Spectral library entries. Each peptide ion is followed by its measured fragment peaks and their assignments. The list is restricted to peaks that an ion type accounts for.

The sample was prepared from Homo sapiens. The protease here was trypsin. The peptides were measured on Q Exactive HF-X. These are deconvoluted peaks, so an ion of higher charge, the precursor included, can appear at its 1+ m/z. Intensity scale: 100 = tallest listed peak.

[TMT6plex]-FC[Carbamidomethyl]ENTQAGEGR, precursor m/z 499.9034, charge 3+
101.071	16	immonium Q
102.055	19	immonium E
112.087	10	immonium R-NH3
158.092	26	y1-NH3
175.119	100	y1
215.114	17	y2-NH3
230.170	82	cleaved tag
232.140	44	y2
377.239	36	b1
489.241	79	y5
509.273	12	a2
537.269	51	b2
599.290	11	y6-H2O
600.273	25	y6-NH3
617.300	17	y6
638.317	19	a3
666.312	40	b3
780.354	32	b4
863.392	21	b5-H2O
881.401	14	b5
ID confidence: confident, 99%